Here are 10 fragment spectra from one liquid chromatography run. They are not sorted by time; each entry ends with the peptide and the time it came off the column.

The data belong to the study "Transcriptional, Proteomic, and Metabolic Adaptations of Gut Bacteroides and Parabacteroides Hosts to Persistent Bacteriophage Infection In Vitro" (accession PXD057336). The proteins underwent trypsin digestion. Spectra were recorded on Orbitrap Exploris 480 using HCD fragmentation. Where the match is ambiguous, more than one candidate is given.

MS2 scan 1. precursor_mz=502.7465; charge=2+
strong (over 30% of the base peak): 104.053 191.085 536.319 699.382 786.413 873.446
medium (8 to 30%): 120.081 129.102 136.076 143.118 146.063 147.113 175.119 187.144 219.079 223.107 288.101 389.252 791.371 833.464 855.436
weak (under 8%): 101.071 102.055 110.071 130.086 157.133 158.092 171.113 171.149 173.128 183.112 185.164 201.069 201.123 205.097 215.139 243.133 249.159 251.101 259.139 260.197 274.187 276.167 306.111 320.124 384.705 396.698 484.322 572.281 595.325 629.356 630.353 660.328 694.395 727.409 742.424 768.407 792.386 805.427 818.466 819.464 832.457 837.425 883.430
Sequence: MSSYFLTR
Conf.: firm
What each peak is:
y7: 873.446
imm(M): 104.053
y6: 786.413
y4: 536.319
a2: 191.085
y5: 699.382
b2: 219.079
imm(Y): 136.076
y1: 175.119
y3: 389.252
internal LT-CO: 187.144
imm(F): 120.081
b3-H2O: 288.101
internal SY-CO: 223.107
y7-H2O: 855.436
y2: 276.167
b2-H2O: 201.069
internal LT: 215.139
y6-H2O++: 384.705
b3: 306.111
y2-NH3: 259.139
internal SY: 251.101
y6-H2O: 768.407
y1-NH3: 158.092
Recorded at 59.6 min

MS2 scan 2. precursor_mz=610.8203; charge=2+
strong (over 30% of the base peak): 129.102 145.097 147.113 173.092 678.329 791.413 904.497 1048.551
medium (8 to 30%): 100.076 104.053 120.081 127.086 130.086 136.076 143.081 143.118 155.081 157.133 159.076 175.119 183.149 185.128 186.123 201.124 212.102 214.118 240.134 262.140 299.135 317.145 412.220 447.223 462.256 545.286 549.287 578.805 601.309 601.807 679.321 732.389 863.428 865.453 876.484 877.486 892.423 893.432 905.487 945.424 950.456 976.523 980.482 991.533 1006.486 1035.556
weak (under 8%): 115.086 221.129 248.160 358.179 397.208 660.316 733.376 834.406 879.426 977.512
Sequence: ATGSIIESSLDK
Conf.: firm
What each peak is:
y7: 791.413
y10: 1048.551
y6: 678.329
y1-H2O: 129.102
a2: 145.097
b2: 173.092
y1: 147.113
y8: 904.497
y5: 549.287
b4-H2O: 299.135
b3-H2O: 212.102
y9: 991.533
b2-H2O: 155.081
b4: 317.145
y1-NH3: 130.086
b5-H2O: 412.220
internal SI: 201.124
internal TG: 159.076
y4: 462.256
y2: 262.140
y6-H2O: 660.316
Recorded at 55.2 min

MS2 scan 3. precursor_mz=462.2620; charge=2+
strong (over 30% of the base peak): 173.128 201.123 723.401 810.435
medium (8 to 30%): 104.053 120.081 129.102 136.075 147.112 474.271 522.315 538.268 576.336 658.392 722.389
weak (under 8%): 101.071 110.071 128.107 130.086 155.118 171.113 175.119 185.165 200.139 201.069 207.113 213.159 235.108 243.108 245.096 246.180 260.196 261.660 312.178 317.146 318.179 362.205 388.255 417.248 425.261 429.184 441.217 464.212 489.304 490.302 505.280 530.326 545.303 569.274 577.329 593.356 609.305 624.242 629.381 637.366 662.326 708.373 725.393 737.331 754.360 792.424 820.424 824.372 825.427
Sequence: LSFSTQLK
Conf.: firm
What each peak is:
a2: 173.128
y6: 723.401
b2: 201.123
y7: 810.435
imm(F): 120.081
y5: 576.336
y1-H2O: 129.102
y1: 147.112
imm(Q): 101.071
y4: 489.304
internal SF: 235.108
internal SF-CO: 207.113
y2: 260.196
y1-NH3: 130.086
internal STQ: 317.146
y7-H2O: 792.424
y3: 388.255
y6++: 362.205
internal FSTQ: 464.212
Apparently also in the isolation window: QHYPDIVIVGNK (3+), giving y3 318.179, y4 417.248, b3 429.184, y5 530.326
Recorded at 56.6 min

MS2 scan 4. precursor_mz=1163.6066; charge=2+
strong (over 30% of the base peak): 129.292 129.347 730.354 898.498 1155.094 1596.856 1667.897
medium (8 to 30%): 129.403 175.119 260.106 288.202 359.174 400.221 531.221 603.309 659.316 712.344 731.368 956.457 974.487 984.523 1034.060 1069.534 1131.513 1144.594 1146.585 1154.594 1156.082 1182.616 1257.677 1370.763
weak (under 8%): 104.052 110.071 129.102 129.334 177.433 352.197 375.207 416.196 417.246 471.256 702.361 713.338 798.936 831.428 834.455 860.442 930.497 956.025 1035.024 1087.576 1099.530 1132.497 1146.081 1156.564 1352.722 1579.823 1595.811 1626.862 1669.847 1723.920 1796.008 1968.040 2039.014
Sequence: MQVGDKAPEILGINEKGEEIR
Conf.: firm
What each peak is:
y14: 1596.856
b7: 730.354
prec-NH3++: 1155.094
y16++: 898.498
y15: 1667.897
y10: 1144.594
prec-H2O++: 1154.594
y19++: 1034.060
b2: 260.106
b6: 659.316
b7-H2O: 712.344
y11: 1257.677
y18++: 984.523
y8: 974.487
b5: 531.221
b11: 1182.616
y2: 288.202
y3-NH3: 400.221
y1: 175.119
y5: 603.309
b10: 1069.534
b3: 359.174
y12: 1370.763
b9: 956.457
b13: 1352.722
a7: 702.361
y14++: 798.936
y16: 1796.008
y3: 417.246
b16: 1723.920
imm(M): 104.052
b15: 1595.811
y9: 1087.576
y7: 860.442
y18: 1968.040
y15++: 834.455
b19: 2039.014
y14-NH3: 1579.823
b4: 416.196
Recorded at 62.8 min

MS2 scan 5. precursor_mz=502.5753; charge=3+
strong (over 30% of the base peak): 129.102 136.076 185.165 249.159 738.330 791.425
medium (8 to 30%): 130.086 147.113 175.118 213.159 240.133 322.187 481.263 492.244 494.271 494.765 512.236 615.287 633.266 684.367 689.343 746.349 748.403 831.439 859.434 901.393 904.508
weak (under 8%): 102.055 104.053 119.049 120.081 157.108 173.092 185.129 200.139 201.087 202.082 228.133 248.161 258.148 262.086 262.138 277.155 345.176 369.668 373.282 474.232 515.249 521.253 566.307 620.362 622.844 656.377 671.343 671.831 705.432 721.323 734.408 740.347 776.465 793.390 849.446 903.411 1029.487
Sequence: YLAEKYPESYDK
Conf.: firm
What each peak is:
imm(Y): 136.076
y1-H2O: 129.102
a2: 249.159
y6: 738.330
y1: 147.113
y7: 901.393
y1-NH3: 130.086
y10++: 615.287
internal AEKY: 492.244
y4: 512.236
b2: 277.155
y11++: 671.831
y8++: 515.249
y2: 262.138
y8: 1029.487
imm(E): 102.055
y6++: 369.668
Apparently also in the isolation window: VLGNGTLTTK (2+), giving b2 213.159, y2 248.161, y6 620.362, y7 734.408, y8 791.425, y9 904.508
Recorded at 44.1 min

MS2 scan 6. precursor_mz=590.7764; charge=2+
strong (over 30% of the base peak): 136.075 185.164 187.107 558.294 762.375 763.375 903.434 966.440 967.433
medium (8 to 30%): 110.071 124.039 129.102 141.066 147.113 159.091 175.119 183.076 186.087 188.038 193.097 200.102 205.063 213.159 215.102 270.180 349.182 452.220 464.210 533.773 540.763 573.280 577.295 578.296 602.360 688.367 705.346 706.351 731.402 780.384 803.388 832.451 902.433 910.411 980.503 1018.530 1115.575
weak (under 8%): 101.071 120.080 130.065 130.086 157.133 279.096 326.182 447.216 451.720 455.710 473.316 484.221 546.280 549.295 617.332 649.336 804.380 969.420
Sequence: DVYDAAVQGDK
Conf.: firm
What each peak is:
imm(Y): 136.075
y9: 966.440
a2: 187.107
y1-H2O: 129.102
y8: 803.388
y1: 147.113
y7: 688.367
b2: 215.102
y6: 617.332
imm(Q): 101.071
y5: 546.280
y4: 447.216
y1-NH3: 130.086
Apparently also in the isolation window: VIGM(ox)GGALDSSR (2+), giving y1 175.119, b2 213.159, b3 270.180, y3 349.182, y4 464.210, y5 577.295, y7 705.346, y8 762.375
Recorded at 50.0 min

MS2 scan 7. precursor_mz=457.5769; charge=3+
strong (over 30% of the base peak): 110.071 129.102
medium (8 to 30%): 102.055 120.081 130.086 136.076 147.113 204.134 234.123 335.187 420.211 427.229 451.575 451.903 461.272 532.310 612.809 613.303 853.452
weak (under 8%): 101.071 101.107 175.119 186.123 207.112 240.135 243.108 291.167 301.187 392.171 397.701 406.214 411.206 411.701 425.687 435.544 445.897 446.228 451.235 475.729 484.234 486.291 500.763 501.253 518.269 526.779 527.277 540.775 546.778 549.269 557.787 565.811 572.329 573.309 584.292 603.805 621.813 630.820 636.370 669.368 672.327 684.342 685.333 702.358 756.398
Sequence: KQNFPSHAGLSGK
Conf.: firm
What each peak is:
y1-H2O: 129.102
imm(H): 110.071
prec-NH3+++: 451.903
y6: 532.310
y12-NH3++: 613.303
y1: 147.113
y9: 853.452
y9++: 427.229
b2-H2O++: 120.081
y5: 461.272
y7++: 335.187
y1-NH3: 130.086
b12++: 612.809
y2: 204.134
prec-H2O+++: 451.575
b7++: 420.211
y12++: 621.813
y3: 291.167
b6: 702.358
imm(Q): 101.071
y7: 669.368
b4: 518.269
y10++: 500.763
b9++: 484.234
b2-NH3: 240.135
y8: 756.398
y11++: 557.787
internal QN: 243.108
y2-H2O: 186.123
a1: 101.107
b6-NH3: 685.333
b12-H2O++: 603.805
b9-NH3++: 475.729
y11-NH3++: 549.269
b7-H2O++: 411.206
b7-NH3++: 411.701
b11++: 584.292
b10++: 540.775
b6-H2O: 684.342
Recorded at 35.5 min

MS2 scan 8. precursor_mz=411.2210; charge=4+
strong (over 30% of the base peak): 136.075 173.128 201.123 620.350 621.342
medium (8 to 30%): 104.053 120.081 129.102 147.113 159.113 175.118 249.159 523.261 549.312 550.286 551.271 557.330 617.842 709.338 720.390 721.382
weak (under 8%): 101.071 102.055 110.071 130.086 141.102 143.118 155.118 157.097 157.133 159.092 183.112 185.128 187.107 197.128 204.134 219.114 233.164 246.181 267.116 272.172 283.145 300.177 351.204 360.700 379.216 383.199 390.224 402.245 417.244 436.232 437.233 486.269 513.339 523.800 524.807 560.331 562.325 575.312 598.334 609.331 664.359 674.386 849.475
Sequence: MYLDAAKKQEIFGK
Conf.: firm
What each peak is:
imm(Y): 136.075
y1-H2O: 129.102
imm(M): 104.053
y6: 721.382
imm(F): 120.081
y11++: 617.842
y1: 147.113
imm(Q): 101.071
y1-NH3: 130.086
y3: 351.204
y2-NH3: 187.107
y12++: 674.386
a2: 267.116
y2: 204.134
y10++: 560.331
imm(E): 102.055
y7: 849.475
y9++: 524.807
y5-H2O: 575.312
y11-NH3++: 609.331
Recorded at 53.7 min

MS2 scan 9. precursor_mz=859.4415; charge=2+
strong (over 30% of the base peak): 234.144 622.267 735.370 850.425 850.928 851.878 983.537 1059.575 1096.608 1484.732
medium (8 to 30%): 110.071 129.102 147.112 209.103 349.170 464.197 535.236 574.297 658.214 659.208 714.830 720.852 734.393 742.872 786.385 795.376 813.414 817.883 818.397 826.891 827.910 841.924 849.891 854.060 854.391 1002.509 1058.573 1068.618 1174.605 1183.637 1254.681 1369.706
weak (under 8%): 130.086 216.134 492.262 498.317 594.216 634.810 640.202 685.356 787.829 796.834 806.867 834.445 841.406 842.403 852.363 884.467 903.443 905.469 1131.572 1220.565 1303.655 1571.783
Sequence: NKVRGEEAVISADDSK
Conf.: firm
What each peak is:
prec-NH3++: 850.928
prec-H2O++: 850.425
y2: 234.144
y6: 622.267
b10: 1096.608
b14: 1484.732
b9: 983.537
y3: 349.170
b14++: 742.872
b13: 1369.706
y1-H2O: 129.102
y5: 535.236
y4: 464.197
y1: 147.112
b15++: 786.385
b12: 1254.681
a10: 1068.618
b7: 813.414
b11: 1183.637
b8: 884.467
b4: 498.317
y9: 905.469
y12: 1220.565
b15: 1571.783
b9++: 492.262
y1-NH3: 130.086
b13++: 685.356
y2-H2O: 216.134
Recorded at 36.9 min

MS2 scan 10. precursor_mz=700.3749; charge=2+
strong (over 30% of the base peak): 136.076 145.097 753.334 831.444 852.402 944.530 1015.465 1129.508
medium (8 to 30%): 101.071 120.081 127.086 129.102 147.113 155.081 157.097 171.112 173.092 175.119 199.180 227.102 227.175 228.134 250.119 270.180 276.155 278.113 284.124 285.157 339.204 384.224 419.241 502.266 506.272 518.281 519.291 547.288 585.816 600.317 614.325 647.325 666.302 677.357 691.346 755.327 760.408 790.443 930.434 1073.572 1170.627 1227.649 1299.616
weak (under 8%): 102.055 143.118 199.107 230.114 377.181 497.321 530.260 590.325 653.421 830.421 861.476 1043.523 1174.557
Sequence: TAGPELALELEEK
Conf.: good
What each peak is:
y7: 831.444
a2: 145.097
y8: 944.530
y6: 760.408
y11: 1227.649
y10++: 585.816
y1-H2O: 129.102
b2: 173.092
internal GPE: 284.124
y9: 1073.572
b2-H2O: 155.081
y5: 647.325
y1: 147.113
y10: 1170.627
y4: 518.281
y11++: 614.325
y2: 276.155
b3: 230.114
imm(E): 102.055
Apparently also in the isolation window: VGLNYVSC(cam)SPFR (2+), giving b2 157.097, y1 175.119, b3 270.180, b4 384.224, y3 419.241, y4 506.272, b5 547.288, y5 666.302, y6 753.334, y7 852.402, y8 1015.465, y9 1129.508, y11 1299.616
Recorded at 73.9 min